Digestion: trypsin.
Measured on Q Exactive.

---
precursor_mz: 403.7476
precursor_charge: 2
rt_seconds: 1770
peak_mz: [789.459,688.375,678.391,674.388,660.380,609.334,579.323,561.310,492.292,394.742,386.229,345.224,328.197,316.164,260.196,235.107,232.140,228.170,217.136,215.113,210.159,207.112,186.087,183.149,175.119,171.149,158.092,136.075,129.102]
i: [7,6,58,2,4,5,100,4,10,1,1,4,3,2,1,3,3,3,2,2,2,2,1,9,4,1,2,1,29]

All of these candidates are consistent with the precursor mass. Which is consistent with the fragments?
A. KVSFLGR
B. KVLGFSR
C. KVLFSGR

Choose A, KVSFLGR. b and y ions with a match: 7 for A, 4 for B and 5 for C.

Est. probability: 99%
Fragment annotation: 579.323 is y5 | 678.391 is y6 | 492.292 is y4 | 175.119 is y1 | 561.310 is y5-H2O | 660.380 is y6-H2O | 345.224 is y3 | 235.107 is internal SF | 232.140 is y2 | 228.170 is b2 | 328.197 is y3-NH3 | 215.113 is y2-NH3 | 210.159 is b2-H2O | 158.092 is y1-NH3 | 207.112 is internal SF-CO | 394.742 is precursor-H2O^2